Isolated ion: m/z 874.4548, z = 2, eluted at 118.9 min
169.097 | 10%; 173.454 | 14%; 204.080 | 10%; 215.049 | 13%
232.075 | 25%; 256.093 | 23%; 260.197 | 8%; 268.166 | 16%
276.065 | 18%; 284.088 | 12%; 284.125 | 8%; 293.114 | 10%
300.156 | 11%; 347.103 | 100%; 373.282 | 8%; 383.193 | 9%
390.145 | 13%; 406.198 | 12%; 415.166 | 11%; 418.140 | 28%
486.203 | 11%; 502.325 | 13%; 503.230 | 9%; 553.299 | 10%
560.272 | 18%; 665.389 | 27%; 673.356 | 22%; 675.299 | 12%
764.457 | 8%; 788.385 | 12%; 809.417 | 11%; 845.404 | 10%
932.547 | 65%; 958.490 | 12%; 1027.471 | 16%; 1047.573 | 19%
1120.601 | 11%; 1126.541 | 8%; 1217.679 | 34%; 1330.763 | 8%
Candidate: AC[Carbamidomethyl]DALGLDPAVYELLK
Conf.: 0.99
Alternatives: none
Mods: carbamidomethylation on C2; Chemical formula: C78H126N18O25S; Error: +5.0 ppm; Organism: Fusobacterium nucleatum; Order taken from the database: A1-C2, G6-L7, P9-A10, L15-K16
Interpreted peaks:
int. PA	169.10
a2	204.08
b2	232.08
y2	260.20
int. PAV	268.17
int. C[Carbamidomethyl]D	276.07
int. DPA	284.13
int. YE	293.11
int. DAL	300.16
b3	347.10
y3	373.28
int. GLDP	383.19
a4	390.15
int. YEL	406.20
b4	418.14
y4	502.33
int. PAVYE	560.27
y5	665.39
int. PAVYEL	673.36
y6	764.46
y8	932.55
y9	1047.57
y11	1217.68
y12	1330.76

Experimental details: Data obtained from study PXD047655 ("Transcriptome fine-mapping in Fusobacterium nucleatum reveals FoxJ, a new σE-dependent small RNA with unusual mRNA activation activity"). The sample originates from Fusobacterium nucleatum subsp. nucleatum ATCC 23726. Conditions of this sample: strain: ATCC 23726; material: cells; genome: NZ_CP028109.1. Proteins were digested with trypsin. Acquisition details: instrument Orbitrap Fusion, fragmentation HCD.